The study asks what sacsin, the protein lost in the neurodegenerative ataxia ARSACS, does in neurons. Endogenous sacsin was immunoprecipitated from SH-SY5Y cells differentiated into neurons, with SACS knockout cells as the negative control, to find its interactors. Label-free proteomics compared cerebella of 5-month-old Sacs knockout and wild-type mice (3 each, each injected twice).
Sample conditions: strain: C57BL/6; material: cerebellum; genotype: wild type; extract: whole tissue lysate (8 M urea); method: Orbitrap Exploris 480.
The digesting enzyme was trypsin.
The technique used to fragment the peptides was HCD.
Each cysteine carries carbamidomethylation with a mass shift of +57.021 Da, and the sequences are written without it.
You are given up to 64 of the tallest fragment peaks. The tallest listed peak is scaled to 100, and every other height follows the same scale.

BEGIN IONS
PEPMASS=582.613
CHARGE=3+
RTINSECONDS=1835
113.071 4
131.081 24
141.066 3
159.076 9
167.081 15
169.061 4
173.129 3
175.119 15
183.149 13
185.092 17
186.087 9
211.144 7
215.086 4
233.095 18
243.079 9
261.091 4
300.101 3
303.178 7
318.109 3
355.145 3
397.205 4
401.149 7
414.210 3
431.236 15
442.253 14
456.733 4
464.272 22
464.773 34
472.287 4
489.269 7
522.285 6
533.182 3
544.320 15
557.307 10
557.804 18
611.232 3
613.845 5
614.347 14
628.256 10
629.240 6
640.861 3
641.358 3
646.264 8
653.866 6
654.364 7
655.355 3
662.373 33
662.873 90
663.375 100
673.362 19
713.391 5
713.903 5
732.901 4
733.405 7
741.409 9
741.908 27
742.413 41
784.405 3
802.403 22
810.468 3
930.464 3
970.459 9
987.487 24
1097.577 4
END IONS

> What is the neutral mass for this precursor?
Computed: 1744.817 Da. Method: (m/z − 1.00728) × 3.

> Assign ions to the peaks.
- 173.129: a2
- 175.119: y1
- 303.178: y2
- 414.210: y3-NH3
- 431.236: y3
- 456.733: y7-H2O^2
- 544.320: y4
- 628.256: b6-H2O
- 629.240: b6-NH3
- 646.264: b6
- 655.355: y5-H2O
- 673.362: y5
- 802.403: y6
- 930.464: y7
- 970.459: y8-NH3
- 987.487: y8

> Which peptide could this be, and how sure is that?
1. LSDDNTIGQEEIQQR [very high]